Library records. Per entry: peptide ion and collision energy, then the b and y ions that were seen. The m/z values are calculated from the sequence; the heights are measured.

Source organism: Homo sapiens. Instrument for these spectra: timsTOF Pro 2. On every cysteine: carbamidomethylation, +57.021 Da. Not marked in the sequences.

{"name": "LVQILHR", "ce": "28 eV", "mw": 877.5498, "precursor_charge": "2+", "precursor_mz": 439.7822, "mz_values": [312.178,341.218,425.262,454.302,538.346,666.405,765.473], "intensity_values": [13,11,41,14,80,100,8], "ann": ["y2","b3","y3","b4","y4","y5","y6"]}

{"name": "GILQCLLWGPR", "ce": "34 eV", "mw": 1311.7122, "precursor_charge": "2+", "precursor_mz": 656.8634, "mz_values": [329.193,515.273,572.286,628.357,685.370,741.441,901.471,984.534,1029.530,1041.555,1142.614], "intensity_values": [49,60,75,100,33,59,60,47,33,35,47], "ann": ["y3","y4","b5","y5","b6","y6","y7","b8","y8","b9","y9"]}

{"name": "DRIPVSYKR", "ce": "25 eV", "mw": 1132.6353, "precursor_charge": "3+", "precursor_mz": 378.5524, "mz_values": [272.135,303.214,385.219,466.277,482.272,553.309,581.341,652.378,749.430], "intensity_values": [34,14,100,49,13,96,7,36,35], "ann": ["b2","y2","b3","y3","b4","y4","b5","y5","y6"]}

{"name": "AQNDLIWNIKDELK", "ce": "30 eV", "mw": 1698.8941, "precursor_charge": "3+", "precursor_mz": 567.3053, "mz_values": [260.197,314.146,389.239,429.173,430.248,504.266,523.287,542.257,579.830,632.361,636.372,693.885,745.445,750.906,859.488,1045.568,1158.652,1271.736], "intensity_values": [26,29,38,50,71,61,46,26,65,47,100,51,11,65,85,24,20,21], "ann": ["y2","b3","y3","b4","y7++","y4","y8++","b5","y9++","y5","y10++","y11++","y6","y12++","y7","y8","y9","y10"]}

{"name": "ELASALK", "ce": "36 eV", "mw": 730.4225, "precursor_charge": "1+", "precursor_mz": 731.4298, "mz_values": [260.197,331.234,401.203,418.266,472.240,602.387], "intensity_values": [59,68,89,48,100,100], "ann": ["y2","y3","b4","y4","b5","y6"]}

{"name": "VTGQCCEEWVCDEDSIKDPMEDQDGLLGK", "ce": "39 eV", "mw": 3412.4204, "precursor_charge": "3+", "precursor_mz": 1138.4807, "mz_values": [487.324,546.234,602.351,723.351,730.409,823.409,835.307,880.922,945.443,1082.972,1132.506,1202.572,1225.546,1249.498,1285.003,1290.068,1409.528,1434.604,1492.570,1605.654,1607.159], "intensity_values": [35,75,37,65,32,78,17,60,74,15,45,32,17,17,66,17,17,77,100,38,15], "ann": ["y5","b5","y6","y13++","y7","y15++","b7","y16++","y17++","y19++","y20++","y11","y21++","b10","b21++","y22++","b11","y24++","b25++","b27++","y27++"]}

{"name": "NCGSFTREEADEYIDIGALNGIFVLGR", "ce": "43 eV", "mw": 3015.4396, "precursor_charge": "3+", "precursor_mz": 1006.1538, "mz_values": [275.081,345.224,444.293,591.361,698.775,761.467,780.307,836.849,875.480,875.510,894.362,988.594,1014.934,1059.631,1116.652,1157.008,1229.736,1267.501,1396.543,1620.911], "intensity_values": [69,24,10,33,19,9,56,40,37,13,100,10,50,20,26,38,19,22,21,9], "ann": ["b2","y3","y4","y5","b12++","y7","b13++","b14++","y16++","y8","b15++","y9","b18++","y10","y11","b21++","y12","b11","b12","y15"]}

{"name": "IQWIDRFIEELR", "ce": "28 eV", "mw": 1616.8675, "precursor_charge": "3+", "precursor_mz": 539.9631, "mz_values": [288.203,417.246,481.775,539.288,546.288,595.830,688.870,752.899], "intensity_values": [40,29,38,22,18,54,100,50], "ann": ["y2","y3","y7++","y8++","y4","y9++","y10++","y11++"]}

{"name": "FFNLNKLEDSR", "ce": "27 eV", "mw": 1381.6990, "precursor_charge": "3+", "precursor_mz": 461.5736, "mz_values": [377.178,506.221,618.323,619.305,747.400,861.442], "intensity_values": [82,100,45,49,49,47], "ann": ["y3","y4","y10++","y5","y6","y7"]}